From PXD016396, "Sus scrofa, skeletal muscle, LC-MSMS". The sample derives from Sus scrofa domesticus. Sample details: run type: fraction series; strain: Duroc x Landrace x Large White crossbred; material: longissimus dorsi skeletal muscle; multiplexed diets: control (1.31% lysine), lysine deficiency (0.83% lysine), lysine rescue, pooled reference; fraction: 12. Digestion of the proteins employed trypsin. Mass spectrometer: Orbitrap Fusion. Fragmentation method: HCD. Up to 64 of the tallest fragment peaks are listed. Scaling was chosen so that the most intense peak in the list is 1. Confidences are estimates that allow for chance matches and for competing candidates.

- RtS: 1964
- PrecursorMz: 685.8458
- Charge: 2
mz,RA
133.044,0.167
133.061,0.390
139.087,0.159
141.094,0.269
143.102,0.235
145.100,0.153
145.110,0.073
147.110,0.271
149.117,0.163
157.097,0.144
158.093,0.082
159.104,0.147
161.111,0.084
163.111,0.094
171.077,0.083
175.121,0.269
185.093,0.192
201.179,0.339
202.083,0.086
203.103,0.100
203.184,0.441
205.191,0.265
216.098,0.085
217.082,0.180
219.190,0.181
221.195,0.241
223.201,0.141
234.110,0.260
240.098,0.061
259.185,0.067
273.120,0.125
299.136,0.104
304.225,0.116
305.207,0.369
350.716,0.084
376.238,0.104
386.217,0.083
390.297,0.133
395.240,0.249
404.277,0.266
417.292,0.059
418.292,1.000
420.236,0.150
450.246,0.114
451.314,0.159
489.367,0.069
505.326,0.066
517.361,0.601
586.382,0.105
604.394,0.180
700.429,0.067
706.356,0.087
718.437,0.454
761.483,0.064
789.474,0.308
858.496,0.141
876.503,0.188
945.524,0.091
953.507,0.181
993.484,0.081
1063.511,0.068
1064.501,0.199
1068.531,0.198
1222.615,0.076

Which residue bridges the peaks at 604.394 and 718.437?
The observed gap, 114.043, agrees with the residue mass of asparagine (N), 114.043.

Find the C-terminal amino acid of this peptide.
Asparagine [N].

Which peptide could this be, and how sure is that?
[iTRAQ8plex]-IVSNASC[Carbamidomethyl]TTN (very high)

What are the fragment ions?
133.044,immonium C(cam)
133.061,y1
216.098,y2-H2O
217.082,y2-NH3
234.110,y2
273.120,SNA internal
390.297,a1
418.292,b1
489.367,a2
517.361,b2
586.382,b3-H2O
604.394,b3
700.429,b4-H2O
718.437,b4
761.483,a5
789.474,b5
858.496,b6-H2O
876.503,b6

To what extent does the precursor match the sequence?
With a calculated m/z of 685.8480, the error comes to -3.2 ppm.